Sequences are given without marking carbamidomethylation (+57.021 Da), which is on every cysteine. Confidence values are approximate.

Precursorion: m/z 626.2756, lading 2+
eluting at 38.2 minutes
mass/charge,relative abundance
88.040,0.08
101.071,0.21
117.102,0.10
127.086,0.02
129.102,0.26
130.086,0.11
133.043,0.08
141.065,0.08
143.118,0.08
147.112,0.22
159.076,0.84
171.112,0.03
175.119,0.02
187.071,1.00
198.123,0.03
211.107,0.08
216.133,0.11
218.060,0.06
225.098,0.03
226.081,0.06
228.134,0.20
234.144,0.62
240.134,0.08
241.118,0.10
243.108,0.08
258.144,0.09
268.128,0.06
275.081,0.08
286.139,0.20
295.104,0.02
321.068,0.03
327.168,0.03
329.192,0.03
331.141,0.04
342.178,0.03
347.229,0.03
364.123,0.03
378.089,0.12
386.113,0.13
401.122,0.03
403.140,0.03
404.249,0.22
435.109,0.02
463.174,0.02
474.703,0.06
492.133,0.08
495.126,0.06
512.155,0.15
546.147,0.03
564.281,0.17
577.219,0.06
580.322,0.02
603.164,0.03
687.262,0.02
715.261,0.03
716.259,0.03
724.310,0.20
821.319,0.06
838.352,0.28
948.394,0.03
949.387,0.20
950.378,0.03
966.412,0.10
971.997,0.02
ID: DAVQNCCGISK, very strong
Formula: C48H82N16O19S2
Matched intensity: 82%
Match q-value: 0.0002
Organism: Homo sapiens
Neutral mass: 1250.537 Da
Labelled peaks: [(88.04, "a1"), (101.07, "Q immonium"), (129.10, "y1-18"), (130.09, "y1-17"), (133.04, "C(cam) immonium"), (143.12, "int. AV-28"), (147.11, "y1"), (159.08, "a2"), (171.11, "int. AV"), (187.07, "b2"), (216.13, "y2-18"), (218.06, "int. CG"), (228.13, "int. VQ"), (234.14, "y2"), (243.11, "int. QN"), (258.14, "a3"), (268.13, "b3-18"), (275.08, "int. NC"), (286.14, "b3"), (321.07, "int. CC"), (331.14, "int. CGI"), (342.18, "int. VQN"), (347.23, "y3"), (378.09, "int. CCG"), (403.14, "int. QNC"), (404.25, "y4"), (435.11, "int. NCC"), (474.70, "y8-18^2+"), (492.13, "int. NCCG"), (564.28, "y5"), (724.31, "y6"), (821.32, "y7-17"), (838.35, "y7"), (948.39, "y8-18"), (949.39, "y8-17"), (966.41, "y8")]

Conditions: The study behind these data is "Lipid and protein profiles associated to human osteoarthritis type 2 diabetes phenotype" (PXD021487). Material from Homo sapiens was analysed. Human articular cartilage from osteoarthritis patients with or without type 2 diabetes was profiled to find protein (and lipid) differences linked to the metabolic osteoarthritis/diabetes phenotype. The proteomic part uses label-free shotgun LC-MS/MS of cartilage digests. The sample: material: cartilage tissue; clinical group: osteoarthritis; extract: tryptic peptide digest. Digestion protease: trypsin. Instrument = Q Exactive; fragmentation = HCD.